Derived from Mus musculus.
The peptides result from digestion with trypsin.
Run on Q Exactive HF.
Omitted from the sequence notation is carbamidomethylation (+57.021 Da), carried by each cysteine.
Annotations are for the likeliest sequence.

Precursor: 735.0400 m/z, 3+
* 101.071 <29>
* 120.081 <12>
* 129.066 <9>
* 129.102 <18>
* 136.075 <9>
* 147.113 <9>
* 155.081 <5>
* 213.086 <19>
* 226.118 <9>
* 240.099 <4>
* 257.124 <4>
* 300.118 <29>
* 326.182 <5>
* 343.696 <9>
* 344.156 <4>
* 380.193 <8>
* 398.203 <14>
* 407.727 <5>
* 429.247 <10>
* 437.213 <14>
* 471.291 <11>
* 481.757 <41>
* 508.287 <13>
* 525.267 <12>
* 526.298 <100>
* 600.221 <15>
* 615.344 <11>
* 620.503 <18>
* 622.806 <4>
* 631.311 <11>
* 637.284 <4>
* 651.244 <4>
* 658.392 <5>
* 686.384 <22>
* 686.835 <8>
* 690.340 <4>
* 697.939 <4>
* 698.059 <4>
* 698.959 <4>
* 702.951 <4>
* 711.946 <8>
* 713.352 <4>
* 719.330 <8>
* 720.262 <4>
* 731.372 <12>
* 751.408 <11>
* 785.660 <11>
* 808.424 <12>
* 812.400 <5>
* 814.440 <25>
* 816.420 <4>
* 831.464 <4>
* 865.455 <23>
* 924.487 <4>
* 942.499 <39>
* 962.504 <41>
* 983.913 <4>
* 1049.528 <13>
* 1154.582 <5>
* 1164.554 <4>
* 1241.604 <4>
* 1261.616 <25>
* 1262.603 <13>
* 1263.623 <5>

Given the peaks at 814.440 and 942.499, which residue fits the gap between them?
Difference 128.059, in line with glutamine (Q) (residue mass 128.059).

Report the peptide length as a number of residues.
The peptide has 23 residues.

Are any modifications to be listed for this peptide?
No, there is none to report.

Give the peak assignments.
y1 +K 147.113; y4 +PGQ 429.247; y5 +P 526.298; y7 +PQ 751.408; y8 +G 808.424; y9 +G 865.455; y10 +P 962.504; y10++ 481.757; y11 +S 1049.528; y11++ 525.267; y12 +D 1164.554; y13 +P 1261.616; y13++ 631.311; b5 471.291; b7 +SG 615.344; b8 +A 686.384; b8++ 343.696; b9 +Q 814.440; b9++ 407.727; b10 +Q 942.499; b12 +PD 1154.582; b13 +S 1241.604; y1-H2O 129.102; y13-NH3++ 622.806; y14-NH3++ 686.835; b10-H2O 924.487; internal GA 129.066; internal PG 155.081; internal PD 213.086; internal QP 226.118; internal QQ 257.124; internal PDS 300.118; internal SGAQ 344.156; internal GPQP 380.193; internal PGGPQ 437.213; immonium Q 101.071

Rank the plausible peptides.
- KSLAASGAQQPDSPGGPQPPGQK (99%)

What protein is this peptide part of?
Intracellular hyaluronan-binding protein 4 (Habp4, Q9JKS5), residues 96 to 118.

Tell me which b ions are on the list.
b5, b7, b8, b9, b10, b12 and b13.